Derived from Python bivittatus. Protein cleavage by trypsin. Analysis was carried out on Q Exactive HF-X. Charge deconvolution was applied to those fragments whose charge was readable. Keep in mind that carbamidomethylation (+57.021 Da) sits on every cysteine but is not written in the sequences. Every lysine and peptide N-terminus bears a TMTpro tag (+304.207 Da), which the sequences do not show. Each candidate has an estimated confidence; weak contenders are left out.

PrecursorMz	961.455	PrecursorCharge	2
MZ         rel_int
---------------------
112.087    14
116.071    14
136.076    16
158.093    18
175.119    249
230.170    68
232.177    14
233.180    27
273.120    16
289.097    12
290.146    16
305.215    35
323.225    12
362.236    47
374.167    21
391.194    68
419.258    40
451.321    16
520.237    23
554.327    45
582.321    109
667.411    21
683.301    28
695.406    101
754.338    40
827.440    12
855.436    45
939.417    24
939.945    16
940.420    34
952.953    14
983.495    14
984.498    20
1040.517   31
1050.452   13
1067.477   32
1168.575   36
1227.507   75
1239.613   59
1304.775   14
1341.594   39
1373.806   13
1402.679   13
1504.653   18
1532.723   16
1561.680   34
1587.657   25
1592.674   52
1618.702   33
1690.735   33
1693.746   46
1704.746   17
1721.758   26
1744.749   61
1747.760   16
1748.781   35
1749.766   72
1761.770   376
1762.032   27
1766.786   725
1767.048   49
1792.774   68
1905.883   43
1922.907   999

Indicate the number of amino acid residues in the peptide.
Peptide length = 14 residues.

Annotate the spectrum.
R-NH3 immonium: 112.09
Y immonium: 136.08
y1-NH3: 158.09
y1: 175.12
y2-NH3: 273.12
y2: 290.15
cleaved tag: 305.22
b1: 362.24
y3-NH3: 374.17
y3: 391.19
b2: 419.26
y4: 520.24
a3: 554.33
b3: 582.32
a4: 667.41
y5: 683.30
b4: 695.41
y6: 754.34
a5: 827.44
b5: 855.44
y8: 939.42
b6: 983.50
b7: 1040.52
y9-NH3: 1050.45
y9: 1067.48
b8: 1168.58
y10: 1227.51
b9: 1239.61
b10: 1402.68

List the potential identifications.
1) GGYICQGQAYETDR (confident, 99%)

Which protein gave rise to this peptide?
protein-ribulosamine 3-kinase (LOC103060185, A0A9F2RB09), residues 22 to 35.